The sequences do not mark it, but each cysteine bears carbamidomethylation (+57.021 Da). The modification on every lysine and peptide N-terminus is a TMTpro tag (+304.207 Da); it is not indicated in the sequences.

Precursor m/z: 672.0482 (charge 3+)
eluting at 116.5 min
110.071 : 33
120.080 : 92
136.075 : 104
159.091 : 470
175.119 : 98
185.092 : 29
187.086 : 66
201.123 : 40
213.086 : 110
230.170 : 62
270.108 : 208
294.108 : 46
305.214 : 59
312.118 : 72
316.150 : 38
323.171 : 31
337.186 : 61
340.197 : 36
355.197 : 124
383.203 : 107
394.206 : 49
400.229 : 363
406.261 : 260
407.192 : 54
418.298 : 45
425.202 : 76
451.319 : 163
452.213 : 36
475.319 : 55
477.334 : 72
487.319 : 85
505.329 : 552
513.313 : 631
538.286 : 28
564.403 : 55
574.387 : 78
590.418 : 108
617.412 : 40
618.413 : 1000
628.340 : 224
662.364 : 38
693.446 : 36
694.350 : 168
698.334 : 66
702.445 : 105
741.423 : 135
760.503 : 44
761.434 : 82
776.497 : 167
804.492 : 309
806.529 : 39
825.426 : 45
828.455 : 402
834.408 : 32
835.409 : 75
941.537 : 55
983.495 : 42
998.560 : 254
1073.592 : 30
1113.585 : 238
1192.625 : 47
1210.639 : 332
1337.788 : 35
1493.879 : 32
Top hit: TVLWPN[Deamidated]GLSLDIPAGR - 99%
Precursor error: +0.4 ppm
Share of listed intensity explained: 74%
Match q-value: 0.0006
Measured neutral mass: 2013.123 Da
Stretches of unproven order: P13-G15
Assigned peaks: 618.41 is b3; 513.31 is y5; 505.33 is b2; 159.09 is immonium W; 828.46 is y8; 400.23 is y4; 1210.64 is y12; 804.49 is b4; 406.26 is b1; 998.56 is y10; 1113.59 is y11; 628.34 is y6; 270.11 is int PN[Deamidated]G; 776.50 is a4; 741.42 is y7; 213.09 is int PN[Deamidated]; 590.42 is a3; 383.20 is y4-NH3; 175.12 is y1; 487.32 is b2-H2O; 477.33 is a2; 305.21 is cleaved tag; 941.54 is y9; 1192.63 is y12-H2O; 201.12 is int LS; 316.15 is int SLD; 1073.59 is b7; 185.09 is int PN[Deamidated]-CO

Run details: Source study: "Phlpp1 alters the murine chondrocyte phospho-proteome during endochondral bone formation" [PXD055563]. The biological material was derived from Mus musculus. Conditions of this sample: material: chondrocytes; extract: total protein (unenriched); fraction: 12. For digestion, trypsin was used. Instrument: Orbitrap Fusion Lumos.